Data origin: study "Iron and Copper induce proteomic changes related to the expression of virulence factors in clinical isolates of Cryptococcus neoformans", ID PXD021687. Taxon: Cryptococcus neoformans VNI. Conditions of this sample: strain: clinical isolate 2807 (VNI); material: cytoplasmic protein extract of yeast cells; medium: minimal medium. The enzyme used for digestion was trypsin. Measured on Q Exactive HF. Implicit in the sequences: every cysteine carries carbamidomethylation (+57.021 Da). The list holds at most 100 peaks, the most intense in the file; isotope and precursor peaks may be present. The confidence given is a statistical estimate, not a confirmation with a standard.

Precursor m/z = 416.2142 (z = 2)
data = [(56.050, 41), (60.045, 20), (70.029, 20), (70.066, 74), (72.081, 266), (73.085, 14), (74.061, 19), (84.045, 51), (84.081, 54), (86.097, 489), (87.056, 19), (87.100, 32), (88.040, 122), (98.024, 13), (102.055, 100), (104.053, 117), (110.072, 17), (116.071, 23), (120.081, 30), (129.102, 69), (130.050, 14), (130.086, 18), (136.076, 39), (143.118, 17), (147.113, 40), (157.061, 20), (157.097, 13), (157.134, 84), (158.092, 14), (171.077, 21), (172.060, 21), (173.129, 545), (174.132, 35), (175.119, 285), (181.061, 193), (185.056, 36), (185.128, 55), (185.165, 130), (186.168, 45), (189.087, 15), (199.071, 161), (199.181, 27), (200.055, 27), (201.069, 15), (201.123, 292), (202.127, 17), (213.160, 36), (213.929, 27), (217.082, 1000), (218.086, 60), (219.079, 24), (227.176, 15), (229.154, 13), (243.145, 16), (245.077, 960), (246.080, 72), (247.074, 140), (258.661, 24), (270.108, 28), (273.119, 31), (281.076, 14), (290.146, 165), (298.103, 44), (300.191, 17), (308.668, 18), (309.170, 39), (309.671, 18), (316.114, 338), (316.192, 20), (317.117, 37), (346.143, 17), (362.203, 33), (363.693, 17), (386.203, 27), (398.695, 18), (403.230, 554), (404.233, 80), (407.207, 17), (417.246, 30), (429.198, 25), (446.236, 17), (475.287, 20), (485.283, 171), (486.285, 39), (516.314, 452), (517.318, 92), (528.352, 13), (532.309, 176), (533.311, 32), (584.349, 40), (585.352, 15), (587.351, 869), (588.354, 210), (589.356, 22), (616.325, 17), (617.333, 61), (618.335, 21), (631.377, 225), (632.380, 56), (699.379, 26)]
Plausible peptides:
  DEALLDR: very strong
Formula: C34H58N10O14
Calculated mass: 830.4134 Da
Share of listed intensity explained: 62%
Bond coverage: 5 of 6
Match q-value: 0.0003
Protein's organism: Cryptococcus neoformans
Observed mass: 830.414 Da
Order not shown by the fragments: D1-E2
Peak identities: Imm-E-H2O = 84.05, Imm-L/I = 86.10, Imm-L/I isotope = 87.10, a1 = 88.04, Imm-E = 102.06, AL-CO internal = 157.13, y1-NH3 = 158.09, y1 = 175.12, AL internal = 185.13, LL-CO internal = 199.18, a2 = 217.08, a2 isotope = 218.09, LL internal = 227.18, b2 = 245.08, b2 isotope = 246.08, y4 2+ = 258.66, y2-NH3 = 273.12, y2 = 290.15, b3-H2O = 298.10, b3 = 316.11, b3 isotope = 317.12, y3-NH3 = 386.20, y3 = 403.23, y3 isotope = 404.23, prec-H2O 2+ = 407.21, b4 = 429.20, y4 = 516.31, y4 isotope = 517.32, y5 = 587.35, y5 isotope = 588.35, y5 2nd isotope = 589.36
Likely interfering peptide: SLVGLGGTK (2+), giving y1 = 147.11, b2 = 201.12, b3 = 300.19, y4 = 362.20, y5 = 475.29, y6 = 532.31, y7 = 631.38